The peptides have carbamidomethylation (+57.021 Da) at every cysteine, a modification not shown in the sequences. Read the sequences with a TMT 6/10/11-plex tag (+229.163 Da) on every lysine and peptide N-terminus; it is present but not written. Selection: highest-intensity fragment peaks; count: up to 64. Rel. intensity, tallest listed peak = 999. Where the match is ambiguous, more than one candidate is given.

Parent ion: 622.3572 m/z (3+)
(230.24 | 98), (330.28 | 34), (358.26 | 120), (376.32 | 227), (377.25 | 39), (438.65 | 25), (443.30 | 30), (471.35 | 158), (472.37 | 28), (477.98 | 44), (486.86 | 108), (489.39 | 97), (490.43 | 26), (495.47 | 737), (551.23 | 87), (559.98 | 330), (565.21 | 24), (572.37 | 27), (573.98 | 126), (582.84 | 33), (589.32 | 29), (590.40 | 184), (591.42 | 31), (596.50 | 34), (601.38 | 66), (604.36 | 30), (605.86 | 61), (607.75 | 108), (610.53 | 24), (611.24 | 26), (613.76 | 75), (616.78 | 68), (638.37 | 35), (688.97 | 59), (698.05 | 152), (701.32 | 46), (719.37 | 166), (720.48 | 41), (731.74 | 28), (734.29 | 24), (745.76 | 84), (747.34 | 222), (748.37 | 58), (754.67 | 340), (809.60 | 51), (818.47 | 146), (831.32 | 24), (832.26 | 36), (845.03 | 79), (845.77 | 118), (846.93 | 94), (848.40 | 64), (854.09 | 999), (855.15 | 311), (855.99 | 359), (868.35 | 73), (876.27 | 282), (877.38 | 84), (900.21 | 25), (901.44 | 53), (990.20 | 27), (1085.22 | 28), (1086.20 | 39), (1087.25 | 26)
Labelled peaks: 330.28 is a1, 358.26 is b1, 376.32 is y1, 377.25 is y1 iso1, 443.30 is a2, 471.35 is b2, 489.39 is y2, 490.43 is y2 iso1, 495.47 is y6++, 559.98 is y7++, 572.37 is y3-H2O, 573.98 is b7++, 590.40 is y3, 591.42 is y3 iso1, 601.38 is b3-NH3, 638.37 is b8++, 698.05 is y9++, 719.37 is y4, 720.48 is y4 iso1, 745.76 is b10++ or y10-H2O++, 747.34 is b4, 748.37 is b4 iso1, 754.67 is y10++
Peptide call: QIFEENRETLK, probability 99%
Mods: only the fixed ones; Theoretical neutral mass: 1864.0460 Da; Mass error: +2.0 ppm; Intensity explained: 46%; Bond coverage: 8 of 10; From protein: Transmembrane protein 208 (TMEM208, Q9BTX3); Location: 14-24; Protein's organism: Homo sapiens; Measured neutral mass: 1864.050 Da; Stretches of unproven order: F3-E4, N6-R7

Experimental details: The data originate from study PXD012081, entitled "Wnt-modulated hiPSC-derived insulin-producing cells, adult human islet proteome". The sample was sourced from Homo sapiens. Experimental condition: run type: fraction series; material: hiPSC-derived pancreatic endocrine cells and adult pancreatic islets (mixed in TMT pool); extract: basic pH reversed-phase peptide fraction. Digestion enzyme: trypsin. Setup: Orbitrap Fusion, CID. MS2 resolution: low (0.5 m/z tolerance).